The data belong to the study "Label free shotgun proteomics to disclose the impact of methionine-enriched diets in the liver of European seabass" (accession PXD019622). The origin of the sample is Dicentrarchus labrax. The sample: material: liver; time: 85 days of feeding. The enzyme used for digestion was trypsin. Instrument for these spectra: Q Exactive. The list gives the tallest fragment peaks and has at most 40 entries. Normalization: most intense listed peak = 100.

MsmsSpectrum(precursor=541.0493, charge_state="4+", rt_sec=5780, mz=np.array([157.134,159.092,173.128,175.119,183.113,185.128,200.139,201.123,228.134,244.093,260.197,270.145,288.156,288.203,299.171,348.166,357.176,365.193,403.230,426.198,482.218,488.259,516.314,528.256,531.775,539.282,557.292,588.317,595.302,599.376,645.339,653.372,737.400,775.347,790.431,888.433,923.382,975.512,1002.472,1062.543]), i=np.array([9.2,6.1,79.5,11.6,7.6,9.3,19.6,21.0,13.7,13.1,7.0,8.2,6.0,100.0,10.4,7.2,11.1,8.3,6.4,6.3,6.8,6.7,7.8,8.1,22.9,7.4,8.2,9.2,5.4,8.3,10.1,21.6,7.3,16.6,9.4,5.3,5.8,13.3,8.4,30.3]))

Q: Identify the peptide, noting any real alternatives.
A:
- SLSSSLIAINISGGAHHLDLR (0.99)

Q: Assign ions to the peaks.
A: y(1) (175.119), y(2) (288.203), y(3) (403.230), y(4) (516.314), y(5) (653.372), y(6) (790.431), y(9) (975.512), y(9)++ (488.259), y(10) (1062.543), y(10)++ (531.775), y(11)++ (588.317), y(12)++ (645.339), y(14)++ (737.400), b(2) (201.123), b(3) (288.156), b(2)-H2O (183.113), b(3)-H2O (270.145), b(4)-H2O (357.176), b(6)-H2O (557.292), a(2) (173.128), internal IA-CO (157.134), internal IA (185.128), internal IN-CO (200.139), internal IN (228.134), internal AIN (299.171)